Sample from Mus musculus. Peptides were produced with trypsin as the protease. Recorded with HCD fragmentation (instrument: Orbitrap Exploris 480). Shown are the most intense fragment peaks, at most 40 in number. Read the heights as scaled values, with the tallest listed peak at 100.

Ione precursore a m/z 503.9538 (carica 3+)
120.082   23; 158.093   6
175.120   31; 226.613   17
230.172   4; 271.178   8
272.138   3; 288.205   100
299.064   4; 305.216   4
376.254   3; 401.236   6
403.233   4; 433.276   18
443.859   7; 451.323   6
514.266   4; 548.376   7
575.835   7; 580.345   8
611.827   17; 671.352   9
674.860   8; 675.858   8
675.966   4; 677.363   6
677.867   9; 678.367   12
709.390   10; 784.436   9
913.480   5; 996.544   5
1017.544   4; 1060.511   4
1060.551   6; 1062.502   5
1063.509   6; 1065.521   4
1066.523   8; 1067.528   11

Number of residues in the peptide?
Number of residues: 9.

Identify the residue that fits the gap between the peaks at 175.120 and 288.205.
A residue mass of 113.084, that of leucine or isoleucine (L/I), matches the observed gap of 113.085.

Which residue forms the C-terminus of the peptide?
Arginine, i.e. R.

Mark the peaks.
175.120 y1; 288.205 y2; 403.233 y3; 401.236 y6^2; 433.276 b1; 580.345 b2; 709.390 b3; 611.827 b7^2; 158.093 y1-NH3; 271.178 y2-NH3; 671.352 y5-NH3; 784.436 y6-NH3; 913.480 y7-NH3; 1060.551 y8-NH3; 272.138 int(RD); 514.266 int(IERD); 120.082 imm(F); 305.216 intact tag

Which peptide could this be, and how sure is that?
(+304.21)-QFEIERDLR
Assignment confidence: 99%

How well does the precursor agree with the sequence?
m/z (calc) = 503.9497; error = +8.2 ppm.

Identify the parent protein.
Craniofacial development protein 1 (Cfdp1, O88271), residues 281 to 289.

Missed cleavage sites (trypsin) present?
Yes: after R6 (1 in all).